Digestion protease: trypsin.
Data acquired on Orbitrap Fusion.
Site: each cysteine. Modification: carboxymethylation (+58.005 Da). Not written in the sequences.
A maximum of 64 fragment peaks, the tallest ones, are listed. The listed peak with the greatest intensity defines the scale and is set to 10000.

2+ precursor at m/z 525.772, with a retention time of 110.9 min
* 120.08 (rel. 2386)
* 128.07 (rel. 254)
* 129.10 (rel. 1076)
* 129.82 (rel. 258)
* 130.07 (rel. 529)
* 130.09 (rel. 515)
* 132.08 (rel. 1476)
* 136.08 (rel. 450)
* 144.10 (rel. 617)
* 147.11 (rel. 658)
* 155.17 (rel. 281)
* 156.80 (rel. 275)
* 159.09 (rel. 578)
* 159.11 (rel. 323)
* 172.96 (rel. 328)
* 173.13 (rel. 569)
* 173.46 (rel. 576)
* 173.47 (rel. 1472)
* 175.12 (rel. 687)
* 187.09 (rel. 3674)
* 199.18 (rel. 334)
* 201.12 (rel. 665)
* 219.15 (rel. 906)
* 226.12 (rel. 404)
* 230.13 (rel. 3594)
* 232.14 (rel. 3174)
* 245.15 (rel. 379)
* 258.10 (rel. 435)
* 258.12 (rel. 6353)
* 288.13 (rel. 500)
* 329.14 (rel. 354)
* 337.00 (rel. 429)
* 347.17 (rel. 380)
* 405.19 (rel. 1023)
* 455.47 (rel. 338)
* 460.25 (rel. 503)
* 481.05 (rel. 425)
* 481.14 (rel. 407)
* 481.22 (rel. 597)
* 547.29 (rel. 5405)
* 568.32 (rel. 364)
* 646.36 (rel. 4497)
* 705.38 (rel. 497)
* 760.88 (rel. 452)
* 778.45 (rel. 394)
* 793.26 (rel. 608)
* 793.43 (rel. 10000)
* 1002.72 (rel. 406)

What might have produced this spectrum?
AWFVSLDGR
Probability correct: 99%

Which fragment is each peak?
120.08: F immonium, 159.09: W immonium, 173.13: int SL-CO, 175.12: y1, 201.12: int SL, 230.13: a2, 232.14: y2, 258.12: b2, 347.17: y3, 405.19: b3, 460.25: y4, 547.29: y5, 646.36: y6, 793.43: y7

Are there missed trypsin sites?
No.